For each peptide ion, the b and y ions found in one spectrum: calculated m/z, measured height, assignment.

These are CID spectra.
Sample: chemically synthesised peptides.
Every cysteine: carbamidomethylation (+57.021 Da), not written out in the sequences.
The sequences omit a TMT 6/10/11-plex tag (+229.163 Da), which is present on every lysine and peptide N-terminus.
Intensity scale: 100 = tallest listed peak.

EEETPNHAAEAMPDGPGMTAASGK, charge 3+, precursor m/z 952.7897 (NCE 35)
376.276|2.0 "y1"; 433.297|4.0 "y2"; 488.255|2.0 "b2"; 520.329|6.0 "y3"; 524.787|3.0 "y9^2"
533.754|9.0 "b7^2"; 553.297|3.0 "y10^2"; 569.272|18.0 "b8^2"; 591.366|8.0 "y4"; 604.791|12.0 "b9^2"
617.298|4.0 "b3"; 659.337|18.0 "y12^2"; 662.403|5.0 "y5"; 669.312|31.0 "b10^2"; 704.831|100.0 "b11^2"
718.346|5.0 "b4"; 724.857|4.0 "y13^2"; 763.451|11.0 "y6"; 770.351|41.0 "b12^2"; 818.877|1.0 "b13^2"
860.416|1.0 "y16^2"; 876.391|25.0 "b14^2"; 894.492|3.0 "y7"; 895.934|1.0 "y17^2"; 904.902|9.0 "b15^2"
929.441|7.0 "b6"; 981.939|3.0 "b17^2"; 1047.459|6.0 "b18^2"; 1048.566|8.0 "y9"; 1066.500|3.0 "b7"
1070.012|2.0 "y20^2"; 1097.983|3.0 "b19^2"; 1105.587|24.0 "y10"; 1120.536|2.0 "y21^2"; 1133.501|3.0 "b20^2"
1137.537|2.0 "b8"; 1169.020|4.0 "b21^2"; 1212.536|1.0 "b22^2"; 1220.614|3.0 "y11"; 1317.667|51.0 "y12"
1337.617|2.0 "b10"; 1408.654|2.0 "b11"; 1448.708|6.0 "y13"; 1519.745|2.0 "y14"; 1539.695|11.0 "b12"
1648.787|1.0 "y15"; 1719.824|1.0 "y16"; 1751.774|1.0 "b14"

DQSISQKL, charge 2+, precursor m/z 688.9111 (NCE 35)
345.197|57.1 "b1"; 473.256|23.8 "b2"; 489.360|33.3 "y2"; 560.288|42.8 "b3"; 617.418|19.0 "y3"
623.364|100.0 "b7^2"; 673.372|42.8 "b4"; 704.450|66.7 "y4"; 760.404|19.0 "b5"; 817.534|28.6 "y5"
888.462|23.8 "b6"; 904.567|42.8 "y6"; 1032.625|47.6 "y7"

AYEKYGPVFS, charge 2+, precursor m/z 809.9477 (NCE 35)
301.207|5.0 "b1"; 449.239|2.0 "y4"; 464.271|5.0 "b2"; 506.261|3.0 "y5"; 557.321|41.0 "b5^2"
578.316|1.0 "y8^2"; 585.832|34.0 "b6^2"; 593.313|13.0 "b3"; 634.358|22.0 "b7^2"; 659.848|2.0 "y9^2"
683.892|92.0 "b8^2"; 757.426|100.0 "b9^2"; 950.571|9.0 "b4"; 1026.582|11.0 "y7"; 1113.635|8.0 "b5"
1155.625|5.0 "y8"; 1170.656|10.0 "b6"; 1318.688|8.0 "y9"; 1366.777|1.0 "b8"

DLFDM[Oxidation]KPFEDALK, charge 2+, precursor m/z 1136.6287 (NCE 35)
376.276|20.0 "y1"; 458.281|6.7 "b2"; 489.360|6.7 "y2"; 560.397|100.0 "y3"; 605.350|6.7 "b3"
675.424|20.0 "y4"; 720.377|100.0 "b4"; 776.944|46.7 "y9^2"; 804.466|13.3 "y5"; 856.934|20.0 "b10^2"
892.453|6.7 "b11^2"; 948.995|6.7 "b12^2"; 964.534|53.3 "y12^2"; 1048.588|80.0 "y7"; 1224.670|20.0 "b6"
1405.846|13.3 "y8"; 1552.881|33.3 "y9"; 1597.834|6.7 "b9"; 1667.908|6.7 "y10"; 1712.861|46.7 "b10"
1896.982|6.7 "b12"

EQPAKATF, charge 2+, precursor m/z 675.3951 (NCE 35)
267.134|3.0 "y2"; 359.213|44.0 "b1"; 432.263|2.0 "y6^2"; 487.271|68.0 "b2"; 496.292|2.0 "y7^2"
506.813|59.0 "b5^2"; 542.332|67.0 "b6^2"; 584.324|18.0 "b3"; 592.856|95.0 "b7^2"; 655.361|14.0 "b4"
695.429|10.0 "y4"; 766.466|5.0 "y5"; 863.519|100.0 "y6"; 991.577|24.0 "y7"; 1012.619|1.0 "b5"
1083.656|3.0 "b6"